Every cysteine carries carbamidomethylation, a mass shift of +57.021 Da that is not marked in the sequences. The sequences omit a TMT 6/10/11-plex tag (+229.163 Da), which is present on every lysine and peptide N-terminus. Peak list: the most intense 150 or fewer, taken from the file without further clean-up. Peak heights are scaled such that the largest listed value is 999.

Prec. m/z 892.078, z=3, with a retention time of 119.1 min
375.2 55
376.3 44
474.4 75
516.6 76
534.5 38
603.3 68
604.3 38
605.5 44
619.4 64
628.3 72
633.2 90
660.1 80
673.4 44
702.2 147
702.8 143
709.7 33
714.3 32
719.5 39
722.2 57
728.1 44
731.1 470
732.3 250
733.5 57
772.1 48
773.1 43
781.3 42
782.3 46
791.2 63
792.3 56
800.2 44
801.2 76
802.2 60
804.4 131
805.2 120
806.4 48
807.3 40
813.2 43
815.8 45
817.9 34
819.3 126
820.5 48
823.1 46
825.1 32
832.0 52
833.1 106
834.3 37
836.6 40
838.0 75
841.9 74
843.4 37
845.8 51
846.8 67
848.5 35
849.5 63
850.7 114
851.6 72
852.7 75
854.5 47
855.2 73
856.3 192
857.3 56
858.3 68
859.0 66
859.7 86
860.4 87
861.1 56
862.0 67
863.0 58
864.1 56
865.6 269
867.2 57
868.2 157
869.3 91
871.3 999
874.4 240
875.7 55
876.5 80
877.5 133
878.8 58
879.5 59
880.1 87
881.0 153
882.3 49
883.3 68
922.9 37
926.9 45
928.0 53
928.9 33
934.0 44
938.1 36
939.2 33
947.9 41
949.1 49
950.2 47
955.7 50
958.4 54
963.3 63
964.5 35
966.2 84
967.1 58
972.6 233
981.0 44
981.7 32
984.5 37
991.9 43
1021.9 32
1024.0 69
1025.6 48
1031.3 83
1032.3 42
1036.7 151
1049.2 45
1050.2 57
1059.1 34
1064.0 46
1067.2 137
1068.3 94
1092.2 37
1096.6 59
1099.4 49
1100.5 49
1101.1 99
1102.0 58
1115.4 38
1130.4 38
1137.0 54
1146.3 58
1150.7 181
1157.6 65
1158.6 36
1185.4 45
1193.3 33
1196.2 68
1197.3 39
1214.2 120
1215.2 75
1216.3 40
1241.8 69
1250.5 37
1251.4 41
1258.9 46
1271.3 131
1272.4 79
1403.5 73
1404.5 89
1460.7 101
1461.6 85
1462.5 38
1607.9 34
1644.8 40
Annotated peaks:
603.3: y5
633.2: b3
702.2: y11²⁺
731.1: y6
804.4: y13²⁺
819.3: b5
868.2: y7
869.3: y7 iso1
966.2: b6
967.1: b6 iso1
972.6: b14²⁺
1031.3: y8
1032.3: y8 iso1
1036.7: b15²⁺
1067.2: b7
1068.3: b7 iso1
1101.1: b16²⁺
1146.3: y9
1150.7: b17²⁺
1214.2: b8
1215.2: b8 iso1
1271.3: b9
1272.4: b9 iso1
1403.5: y11
1460.7: y12
1461.6: y12 iso1
Ranked matches:
#1 DCQVSFTFGPCDYHQEVSLR	99%
Formula: C113[13C]4H173N30[15N]O37S2; Calculated monoisotopic mass: 2673.2155 Da; Bond coverage: 13 of 19; Organism: Homo sapiens; Neutral mass: 2673.212 Da; Order not shown by the fragments: D1-Q3, V4-S5, P10-C11, S18-R20

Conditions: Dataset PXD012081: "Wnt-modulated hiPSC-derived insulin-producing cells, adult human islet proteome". The sample originates from Homo sapiens. Recorded for this sample: run type: fraction series; material: hiPSC-derived pancreatic endocrine cells and adult pancreatic islets (mixed in TMT pool); extract: basic pH reversed-phase peptide fraction. Enzyme: trypsin. Instrument = Orbitrap Fusion; fragmentation = CID. Fragment tolerance: 0.5 m/z.